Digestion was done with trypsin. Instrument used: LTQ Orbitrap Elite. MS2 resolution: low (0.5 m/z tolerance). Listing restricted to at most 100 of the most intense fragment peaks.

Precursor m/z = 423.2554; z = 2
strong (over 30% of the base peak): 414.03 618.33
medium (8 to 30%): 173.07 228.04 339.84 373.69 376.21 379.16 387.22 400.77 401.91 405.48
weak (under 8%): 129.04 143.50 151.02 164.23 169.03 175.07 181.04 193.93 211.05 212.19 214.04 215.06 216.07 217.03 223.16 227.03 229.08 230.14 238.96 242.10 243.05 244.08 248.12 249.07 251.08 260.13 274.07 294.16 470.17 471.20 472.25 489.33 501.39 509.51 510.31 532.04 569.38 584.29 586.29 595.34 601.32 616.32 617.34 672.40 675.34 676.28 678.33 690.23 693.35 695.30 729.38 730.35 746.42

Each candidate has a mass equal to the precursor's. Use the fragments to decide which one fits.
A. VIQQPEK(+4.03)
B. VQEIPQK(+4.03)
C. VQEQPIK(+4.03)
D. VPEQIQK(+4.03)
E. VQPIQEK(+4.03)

Choose B, VQEIPQK(+4.03). Matched b and y ions by option: 4 for A, 9 for B, 7 for C, 4 for D and 6 for E.

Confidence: 99%
Fragment ions:
- 211.05: b(2)-NH3
- 228.04: b(2)
- 373.69: y(6)^2
- 376.21: y(3)
- 414.03: precursor-H2O^2
- 470.17: b(4)
- 471.20: b(4) iso1
- 489.33: y(4)
- 601.32: y(5)-NH3
- 618.33: y(5)
- 695.30: b(6)
- 729.38: y(6)-NH3
- 746.42: y(6)